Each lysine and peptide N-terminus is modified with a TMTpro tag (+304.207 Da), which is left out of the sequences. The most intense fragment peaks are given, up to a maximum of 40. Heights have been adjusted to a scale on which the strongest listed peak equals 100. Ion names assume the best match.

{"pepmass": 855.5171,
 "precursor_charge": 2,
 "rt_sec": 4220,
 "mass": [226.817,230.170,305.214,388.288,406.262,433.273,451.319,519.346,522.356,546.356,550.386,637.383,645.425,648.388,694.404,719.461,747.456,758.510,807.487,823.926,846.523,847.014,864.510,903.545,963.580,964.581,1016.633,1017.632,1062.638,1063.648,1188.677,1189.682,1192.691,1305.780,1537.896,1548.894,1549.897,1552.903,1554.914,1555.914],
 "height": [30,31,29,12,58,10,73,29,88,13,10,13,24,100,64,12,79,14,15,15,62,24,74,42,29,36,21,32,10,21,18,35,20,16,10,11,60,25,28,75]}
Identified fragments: 451.319 [y1 +K], 522.356 [y2 +A], 637.383 [y3 +D], 694.404 [y4 +G], 807.487 [y5 +I], 864.510 [y6 +G], 963.580 [y7 +V], 1062.638 [y8 +V], 406.262 [b1 +T], 519.346 [b2 +I], 648.388 [b3 +E], 747.456 [b4 +V], 846.523 [b5 +V], 903.545 [b6 +G], 1016.633 [b7 +I], 1188.677 [b9 +GD], 719.461 [a4], 305.214 [intact tag], 964.581 [y7+i]
Match: TIEVVGIGDAK - 99%
Modifications: only the fixed ones
Elemental formula: C64[13C]14H134N14[15N]4O23
Calculated mass: 1709.0220 Da
Share of listed intensity explained: 62%
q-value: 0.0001
Species: Bdellovibrio bacteriovorus
Residues whose order the peaks leave open: none

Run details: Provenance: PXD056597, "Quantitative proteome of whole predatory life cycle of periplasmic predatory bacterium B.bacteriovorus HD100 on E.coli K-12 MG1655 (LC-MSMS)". The sample was taken from Bdellovibrio bacteriovorus HD100. Recorded for this sample: strain: HD100 and K-12 MG1655; material: cell pellet; genotype: wild type; medium: Ca/HEPES buffer. The digest was prepared with trypsin. Mass spectrometer used: Orbitrap Fusion Lumos.